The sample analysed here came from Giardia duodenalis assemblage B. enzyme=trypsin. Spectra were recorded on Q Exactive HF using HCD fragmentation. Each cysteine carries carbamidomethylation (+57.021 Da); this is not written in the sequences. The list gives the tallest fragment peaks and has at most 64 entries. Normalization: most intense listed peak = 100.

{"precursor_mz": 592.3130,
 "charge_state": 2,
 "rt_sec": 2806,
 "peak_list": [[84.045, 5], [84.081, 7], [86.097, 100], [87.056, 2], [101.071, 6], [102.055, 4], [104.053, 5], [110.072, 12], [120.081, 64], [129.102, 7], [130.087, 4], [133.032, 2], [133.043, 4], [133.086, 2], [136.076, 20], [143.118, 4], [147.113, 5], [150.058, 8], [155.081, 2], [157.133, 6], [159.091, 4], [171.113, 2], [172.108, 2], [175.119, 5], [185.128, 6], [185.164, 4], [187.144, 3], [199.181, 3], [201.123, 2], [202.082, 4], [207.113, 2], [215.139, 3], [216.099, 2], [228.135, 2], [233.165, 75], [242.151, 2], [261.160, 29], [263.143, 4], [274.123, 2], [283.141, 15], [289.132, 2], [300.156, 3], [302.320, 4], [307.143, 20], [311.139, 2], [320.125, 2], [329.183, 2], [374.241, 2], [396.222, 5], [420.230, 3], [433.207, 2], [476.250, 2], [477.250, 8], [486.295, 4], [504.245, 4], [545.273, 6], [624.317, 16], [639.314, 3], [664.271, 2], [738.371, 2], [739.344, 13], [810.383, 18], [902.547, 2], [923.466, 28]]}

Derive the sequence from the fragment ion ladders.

In neutral form, the 2+ precursor at m/z 592.3130 has a mass of 1182.611 Da.

With water plus a proton (19.018) as the starting point, the y ladder from the C-terminus reads:
y1 147.113: +128.095 = K
y2 307.143: +160.030 = C(+57.02)
y3 420.230: +113.087 = L/I
y4 477.250: +57.020 = G
y5 624.317: +147.067 = F
y6 739.344: +115.027 = D
y7 810.383: +71.039 = A
y8 923.466: +113.083 = L/I
What remains between the final y ion and the whole peptide (MH+)? 260.15 = a gap that could be F + L/I

b ions read from the N-terminal end; the starting point is a proton (1.007):
b2 261.160: +260.153 = a gap that could be F + L/I
b3 374.241: +113.081 = L/I

Putting the steps together: [260.153 Da]LADFGLCK. This is not a full sequence. L is written for L/I.

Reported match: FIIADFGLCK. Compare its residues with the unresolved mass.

260.153 = FI (calculated 260.152)
The peptide's calculated mass is 1182.611 Da.

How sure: strong, 95%
Fragment annotation:
84.08  K-NH3 immonium
86.10  L/I immonium
120.08  F immonium
129.10  y1-H2O
130.09  y1-NH3
133.04  C(cam) immonium
143.12  internal-GL-CO
147.11  y1
157.13  internal-IA-CO
171.11  internal-GL
185.13  internal-IA
233.17  a2
261.16  b2
274.12  internal-LC
289.13  y2-H2O
300.16  internal-IAD
307.14  y2
320.13  internal-DFG
374.24  b3
420.23  y3
433.21  internal-DFGL
477.25  y4
624.32  y5
739.34  y6
810.38  y7
923.47  y8